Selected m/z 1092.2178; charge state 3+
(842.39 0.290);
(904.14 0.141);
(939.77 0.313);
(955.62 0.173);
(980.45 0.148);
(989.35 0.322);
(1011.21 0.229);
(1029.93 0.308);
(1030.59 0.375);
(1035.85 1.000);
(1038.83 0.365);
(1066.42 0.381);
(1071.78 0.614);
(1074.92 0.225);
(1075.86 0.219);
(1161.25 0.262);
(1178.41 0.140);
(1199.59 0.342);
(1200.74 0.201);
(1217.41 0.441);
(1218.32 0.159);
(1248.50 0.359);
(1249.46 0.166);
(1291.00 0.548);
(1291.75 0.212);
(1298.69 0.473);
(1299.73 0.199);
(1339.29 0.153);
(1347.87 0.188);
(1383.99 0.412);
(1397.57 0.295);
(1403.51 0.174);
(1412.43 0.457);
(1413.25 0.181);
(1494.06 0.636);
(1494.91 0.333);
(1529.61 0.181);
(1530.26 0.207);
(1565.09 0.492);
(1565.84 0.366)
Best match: GLPQLGTLGAGNH[Carbamidomethyl]YAEIQVVDEIFNEYAAK (confidence 20%); GLPQLGTLGAGNHYAE[Carbamidomethyl]IQVVDEIFNEYAAK (confidence 10%)
Neutral mass: 3273.632 Da
Fragment assignments (first sequence): 842.39 (y7), 904.14 (y24(3+)), 939.77 (b18(2+)), 955.62 (y8), 989.35 (b19(2+)), 1035.85 (y28(3+)), 1038.83 (b20(2+)), 1199.59 (y10), 1200.74 (y10 M+1), 1217.41 (b23(2+)), 1248.50 (y22(2+)), 1291.00 (b24(2+)), 1298.69 (y11), 1299.73 (y11 M+1), 1347.87 (b25(2+)), 1383.99 (y25(2+)), 1397.57 (y12), 1412.43 (b26(2+)), 1494.06 (b27(2+)), 1529.61 (b28(2+)), 1565.09 (b29(2+))

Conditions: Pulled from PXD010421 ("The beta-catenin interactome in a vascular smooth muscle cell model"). The sample under study is from Rattus norvegicus. NP-40 lysates immunoprecipitated with anti-beta-catenin or rabbit serum on agarose beads, ammonium hydroxide elution, DTT/iodoacetamide, trypsin digestion; nanoLC C18 60 min gradient, Orbitrap Elite, CID MS/MS in ion trap. The sample: strain: A10 (ATCC CRL-1476); material: aortic vascular smooth muscle cells; medium: high glucose DMEM with 10% fetal bovine serum; treatment: anti-beta-catenin antibody pull-down; extract: immunoprecipitate eluate. The proteins had been digested by trypsin. Fragmentation: CID; instrument: LTQ Orbitrap Elite. Fragment masses are of low resolution, good to about 0.5 m/z.